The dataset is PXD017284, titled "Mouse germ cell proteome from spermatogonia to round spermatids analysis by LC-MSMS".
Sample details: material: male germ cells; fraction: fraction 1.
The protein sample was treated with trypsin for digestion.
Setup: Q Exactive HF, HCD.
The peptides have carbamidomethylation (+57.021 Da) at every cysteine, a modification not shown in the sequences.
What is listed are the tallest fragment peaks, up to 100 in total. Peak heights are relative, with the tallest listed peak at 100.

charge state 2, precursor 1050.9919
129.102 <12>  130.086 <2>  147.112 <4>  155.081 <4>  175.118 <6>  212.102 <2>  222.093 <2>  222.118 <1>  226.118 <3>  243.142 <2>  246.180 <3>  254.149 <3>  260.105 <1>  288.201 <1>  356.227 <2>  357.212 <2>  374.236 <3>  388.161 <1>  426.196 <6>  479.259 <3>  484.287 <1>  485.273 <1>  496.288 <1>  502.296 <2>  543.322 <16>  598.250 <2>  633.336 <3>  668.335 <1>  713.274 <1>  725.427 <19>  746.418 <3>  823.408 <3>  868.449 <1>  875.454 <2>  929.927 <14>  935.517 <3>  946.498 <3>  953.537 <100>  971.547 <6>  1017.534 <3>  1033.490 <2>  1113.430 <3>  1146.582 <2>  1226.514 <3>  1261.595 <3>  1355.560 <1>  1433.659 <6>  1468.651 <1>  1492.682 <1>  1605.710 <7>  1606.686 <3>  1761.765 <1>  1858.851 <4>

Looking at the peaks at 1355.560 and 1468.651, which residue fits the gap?
Difference 113.091, in line with leucine or isoleucine (L/I) (residue mass 113.084).

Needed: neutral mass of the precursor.
Multiplying (m/z − 1.00728) by 2 gives a neutral mass of 2099.969 Da.

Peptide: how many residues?
20 amino acid residues.

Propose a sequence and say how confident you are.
{"KNPGVGN(deam)GDDEAAELMQQVK": "98%"}

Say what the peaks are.
129.102 is y1-H2O | 130.086 is y1-NH3 | 147.112 is y1 | 226.118 is b2-NH3 | 243.142 is b2 | 246.180 is y2 | 254.149 is int(PGV) | 356.227 is y3-H2O | 357.212 is y3-NH3 | 374.236 is y3 | 388.161 is int(MQQ) | 426.196 is int(PGVGN(deam)) | 479.259 is b5-NH3 | 484.287 is y4-H2O | 485.273 is y4-NH3 | 496.288 is b5 | 502.296 is y4 | 633.336 is y5 | 668.335 is b7 | 746.418 is y6 | 875.454 is y7 | 929.927 is y18^2 | 946.498 is y8 | 1017.534 is y9 | 1146.582 is y10 | 1226.514 is b13 | 1261.595 is y11 | 1355.560 is b14 | 1433.659 is y13 | 1468.651 is b15 | 1605.710 is y15 | 1761.765 is y17 | 1858.851 is y18